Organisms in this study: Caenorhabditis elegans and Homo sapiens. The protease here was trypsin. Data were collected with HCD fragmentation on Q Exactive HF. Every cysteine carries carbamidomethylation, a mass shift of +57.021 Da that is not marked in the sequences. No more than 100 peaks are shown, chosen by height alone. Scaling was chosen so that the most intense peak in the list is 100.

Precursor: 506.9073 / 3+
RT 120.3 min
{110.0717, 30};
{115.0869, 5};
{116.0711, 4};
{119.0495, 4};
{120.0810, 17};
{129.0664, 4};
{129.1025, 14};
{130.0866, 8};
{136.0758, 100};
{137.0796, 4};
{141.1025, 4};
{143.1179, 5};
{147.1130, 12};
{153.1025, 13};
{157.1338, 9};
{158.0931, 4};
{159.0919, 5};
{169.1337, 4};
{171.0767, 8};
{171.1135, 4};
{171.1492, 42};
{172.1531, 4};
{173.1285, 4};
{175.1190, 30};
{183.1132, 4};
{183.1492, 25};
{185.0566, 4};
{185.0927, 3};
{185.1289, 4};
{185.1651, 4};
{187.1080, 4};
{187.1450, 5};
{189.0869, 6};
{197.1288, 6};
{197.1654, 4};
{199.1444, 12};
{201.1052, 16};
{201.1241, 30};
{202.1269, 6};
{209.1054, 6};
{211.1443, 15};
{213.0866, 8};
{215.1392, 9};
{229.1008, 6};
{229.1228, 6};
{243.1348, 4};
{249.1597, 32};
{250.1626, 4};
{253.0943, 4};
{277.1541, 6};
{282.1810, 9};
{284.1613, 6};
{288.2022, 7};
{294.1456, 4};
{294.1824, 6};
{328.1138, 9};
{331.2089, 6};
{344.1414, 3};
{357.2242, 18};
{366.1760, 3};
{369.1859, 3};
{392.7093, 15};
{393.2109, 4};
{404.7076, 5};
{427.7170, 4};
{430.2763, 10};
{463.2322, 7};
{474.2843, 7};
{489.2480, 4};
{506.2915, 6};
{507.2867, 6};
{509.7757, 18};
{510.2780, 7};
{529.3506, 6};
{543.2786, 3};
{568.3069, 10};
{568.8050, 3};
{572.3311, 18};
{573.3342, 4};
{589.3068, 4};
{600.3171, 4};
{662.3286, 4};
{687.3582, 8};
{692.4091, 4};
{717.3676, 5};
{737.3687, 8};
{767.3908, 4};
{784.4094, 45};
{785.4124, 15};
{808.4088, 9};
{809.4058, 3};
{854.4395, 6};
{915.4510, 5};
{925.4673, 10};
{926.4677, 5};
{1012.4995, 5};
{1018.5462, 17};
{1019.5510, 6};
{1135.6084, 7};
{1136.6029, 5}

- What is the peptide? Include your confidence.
  YLDDPMPDFHLR
Reliability: 0.99
Runners-up: none

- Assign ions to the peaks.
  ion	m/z
imm(Y)	136.0758
y6	784.4094
a2	249.1597
y1	175.1190
imm(H)	110.0717
y4	572.3311
imm(F)	120.0810
y6 13C	785.4124
y6++	392.7093
internal-DDP	328.1138
y5	687.3582
y2	288.2022
b2	277.1541
y8	1012.4995
y7	915.4510
y1-NH3	158.0931
y6++ 13C	393.2109
y4 13C	573.3342
y6-NH3	767.3908
a2 13C	250.1626
imm(Y) 13C	137.0796

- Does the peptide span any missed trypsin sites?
  It has none.

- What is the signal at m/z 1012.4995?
  m/z 1012.4995 represents y8, namely the last 8 residues (PMPDFHLR), charge 1+.

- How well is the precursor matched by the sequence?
  theoretical_mz=506.9064; error=+1.8 ppm.

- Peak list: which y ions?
  y1, y2, y4, y5, y6, y7 and y8.